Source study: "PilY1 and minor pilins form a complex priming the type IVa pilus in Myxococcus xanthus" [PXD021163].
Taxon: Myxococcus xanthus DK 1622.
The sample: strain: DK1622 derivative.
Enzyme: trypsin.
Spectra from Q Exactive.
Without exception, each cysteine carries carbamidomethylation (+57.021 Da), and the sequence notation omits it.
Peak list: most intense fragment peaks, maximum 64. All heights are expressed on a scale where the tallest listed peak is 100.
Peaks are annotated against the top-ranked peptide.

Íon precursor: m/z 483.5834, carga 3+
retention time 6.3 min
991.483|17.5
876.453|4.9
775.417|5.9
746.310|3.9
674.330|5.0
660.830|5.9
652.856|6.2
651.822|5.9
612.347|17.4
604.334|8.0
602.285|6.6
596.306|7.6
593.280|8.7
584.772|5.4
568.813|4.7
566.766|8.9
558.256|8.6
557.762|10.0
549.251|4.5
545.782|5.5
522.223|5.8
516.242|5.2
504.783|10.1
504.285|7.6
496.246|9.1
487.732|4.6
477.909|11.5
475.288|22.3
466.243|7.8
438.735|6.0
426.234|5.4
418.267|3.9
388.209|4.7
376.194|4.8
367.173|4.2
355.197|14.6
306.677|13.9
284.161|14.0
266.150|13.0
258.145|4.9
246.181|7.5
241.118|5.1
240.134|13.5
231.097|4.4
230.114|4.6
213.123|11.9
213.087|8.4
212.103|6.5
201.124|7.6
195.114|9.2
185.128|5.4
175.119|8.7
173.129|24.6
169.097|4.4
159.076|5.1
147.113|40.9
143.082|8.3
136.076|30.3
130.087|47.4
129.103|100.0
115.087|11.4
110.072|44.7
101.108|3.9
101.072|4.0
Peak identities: a1 = 101.108, immonium H = 110.072, y1-H2O = 129.103, y1-NH3 = 130.087, immonium Y = 136.076, y1 = 147.113, int. GT = 159.076, y4-NH3(2+) = 201.124, int. GTA-H2O = 212.103, int. ET-H2O = 213.087, int. GTA = 230.114, int. ET = 231.097, b2-H2O = 240.134, b2-NH3 = 241.118, y2 = 246.181, b2 = 258.145, y6(2+) = 306.677, int. HGTA = 367.173, y7(2+) = 388.209, y4 = 418.267, y8(2+) = 438.735, y5 = 475.288, precursor-NH3(3+) = 477.909, b8(2+) = 487.732, y9(2+) = 496.246, b9(2+) = 516.242, y10(2+) = 545.782, b10-H2O(2+) = 557.762, b10-NH3(2+) = 558.256, b10(2+) = 566.766, b11-H2O(2+) = 593.280, y11(2+) = 596.306, b11(2+) = 602.285, y6 = 612.347, b12(2+) = 651.822, y12(2+) = 660.830, b6 = 674.330, y7 = 775.417, y8 = 876.453, y9 = 991.483
Possible peptides:
* KETVDTYHGTAVK 0.99
Molecular formula: C63H101N17O22
Monoisotopic mass: 1447.7307 Da
Bonds covered: 12 of 12
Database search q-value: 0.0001
Organism: Myxococcus xanthus